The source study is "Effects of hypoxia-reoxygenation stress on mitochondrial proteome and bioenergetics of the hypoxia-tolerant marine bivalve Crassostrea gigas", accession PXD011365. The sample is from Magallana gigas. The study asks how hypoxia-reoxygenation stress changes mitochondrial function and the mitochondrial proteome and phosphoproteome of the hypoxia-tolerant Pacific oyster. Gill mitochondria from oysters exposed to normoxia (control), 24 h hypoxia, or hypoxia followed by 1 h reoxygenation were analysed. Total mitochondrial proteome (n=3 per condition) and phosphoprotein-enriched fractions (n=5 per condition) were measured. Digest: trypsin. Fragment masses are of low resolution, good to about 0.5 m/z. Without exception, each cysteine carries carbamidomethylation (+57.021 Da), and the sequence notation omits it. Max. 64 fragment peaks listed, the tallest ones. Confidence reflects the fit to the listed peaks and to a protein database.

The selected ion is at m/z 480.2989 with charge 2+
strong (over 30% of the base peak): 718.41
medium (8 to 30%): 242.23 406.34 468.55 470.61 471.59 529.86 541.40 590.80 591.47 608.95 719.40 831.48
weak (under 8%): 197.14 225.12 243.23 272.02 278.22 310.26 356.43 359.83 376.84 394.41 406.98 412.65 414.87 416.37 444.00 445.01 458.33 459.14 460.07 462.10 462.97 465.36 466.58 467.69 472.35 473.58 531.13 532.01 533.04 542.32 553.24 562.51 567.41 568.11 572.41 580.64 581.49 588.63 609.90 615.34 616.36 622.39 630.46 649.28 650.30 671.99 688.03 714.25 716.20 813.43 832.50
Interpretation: KIPFEVVK
ID confidence: 0.95
Elemental formula: C47H78N10O11
Backbone bonds with an ion: 3 of 7
From protein: Proteasome subunit beta (CGI_10011558, K1PVF6)
Species: Magallana gigas
Observed mass: 958.583 Da
Stretches of unproven order: P3-E5, V6-K8
Ion assignments:
225.12 → b2-NH3
242.23 → b2
471.59 → p-H2O++
615.34 → b5
616.36 → b5 13C
718.41 → y6
719.40 → y6 13C
831.48 → y7
832.50 → y7 13C